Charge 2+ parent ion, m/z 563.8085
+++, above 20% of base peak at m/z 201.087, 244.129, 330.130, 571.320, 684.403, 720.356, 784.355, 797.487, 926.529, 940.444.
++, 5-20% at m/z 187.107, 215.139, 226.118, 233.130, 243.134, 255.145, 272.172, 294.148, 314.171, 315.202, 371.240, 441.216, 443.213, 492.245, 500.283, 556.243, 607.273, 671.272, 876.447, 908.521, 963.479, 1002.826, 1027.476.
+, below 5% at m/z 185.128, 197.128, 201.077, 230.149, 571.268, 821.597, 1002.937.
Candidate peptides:
  AEELIAEVPR (0.99)
Mods: none; Theoretical neutral mass: 1125.6030 Da; Mass error: -0.5 ppm; Explained intensity: 62%; Protein match: Peptidyl-prolyl cis-trans isomerase (CT1896, Q8KB93); Protein's organism: Chlorobaculum tepidum; Neutral mass: 1125.602 Da; Residues whose order the peaks leave open: A1-E2, P9-R10
Interpreted peaks: int. IA 185.128, int. VP 197.128, b2 201.087, int. EL-CO 215.139, int. EL 243.134, y2-NH3 255.145, y2 272.172, int. IAE 314.171, b3 330.130, y3 371.240, b4 443.213, y4 500.283, y5 571.320, y6 684.403, y7 797.487, y8-H2O 908.521, y8 926.529
Likely interfering peptide: VSGVLDDFM[Oxidation]K [z=2] - b2 187.107, b3 244.129, y2 294.148, y3 441.216, y4 556.243, y5 671.272, y6 784.355, y8 940.444, y9 1027.476

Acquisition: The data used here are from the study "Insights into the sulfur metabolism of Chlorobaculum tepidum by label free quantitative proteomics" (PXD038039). Sample origin: Chlorobaculum tepidum TLS. Conditions of this sample: material: whole cell lysate; time: 40 hours post incubation. Digestion enzyme: trypsin. MS/MS fragmentation: HCD.